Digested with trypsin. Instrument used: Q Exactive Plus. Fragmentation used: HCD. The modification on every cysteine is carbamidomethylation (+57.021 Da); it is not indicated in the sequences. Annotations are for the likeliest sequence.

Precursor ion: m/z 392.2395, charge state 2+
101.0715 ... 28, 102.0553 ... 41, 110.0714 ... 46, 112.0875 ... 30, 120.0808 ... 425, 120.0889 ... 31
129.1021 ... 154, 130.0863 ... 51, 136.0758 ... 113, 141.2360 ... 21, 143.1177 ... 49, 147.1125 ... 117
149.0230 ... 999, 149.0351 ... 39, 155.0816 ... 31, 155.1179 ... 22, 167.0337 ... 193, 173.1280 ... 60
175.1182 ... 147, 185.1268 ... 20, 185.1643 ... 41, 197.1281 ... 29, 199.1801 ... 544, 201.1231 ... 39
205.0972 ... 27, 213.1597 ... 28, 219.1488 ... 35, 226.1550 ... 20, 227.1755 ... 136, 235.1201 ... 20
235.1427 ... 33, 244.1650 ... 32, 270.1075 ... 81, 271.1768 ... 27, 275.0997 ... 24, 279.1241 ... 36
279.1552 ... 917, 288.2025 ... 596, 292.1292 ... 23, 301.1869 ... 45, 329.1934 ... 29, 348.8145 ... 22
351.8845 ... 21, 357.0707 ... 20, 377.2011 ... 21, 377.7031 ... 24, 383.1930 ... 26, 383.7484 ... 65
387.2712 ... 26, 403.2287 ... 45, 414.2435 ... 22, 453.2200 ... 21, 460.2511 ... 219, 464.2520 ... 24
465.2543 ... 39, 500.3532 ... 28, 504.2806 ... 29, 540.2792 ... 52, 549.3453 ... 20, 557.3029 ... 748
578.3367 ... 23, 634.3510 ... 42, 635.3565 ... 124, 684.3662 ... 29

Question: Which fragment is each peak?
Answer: immonium R-NH3 112.0875, internal PG 155.0816, y(1) 175.1182, a(2) 199.1801, b(2) 227.1755, internal PGD 270.1075, y(2)-NH3 271.1768, y(5)++ 279.1552, y(2) 288.2025, internal LPGD 383.1930, y(3) 403.2287, y(4) 460.2511, y(5)-NH3 540.2792, y(5) 557.3029

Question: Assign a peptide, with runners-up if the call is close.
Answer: LLPGDLR (probable)

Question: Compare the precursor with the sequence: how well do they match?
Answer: With a calculated m/z of 392.2398, the error comes to -0.8 ppm.

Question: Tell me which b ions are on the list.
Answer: b2.

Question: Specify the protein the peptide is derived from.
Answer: [phosphatase 2A protein]-leucine-carboxy methyltransferase (AXG93_1962s1680, A0A176WFC7), residues 101 to 107.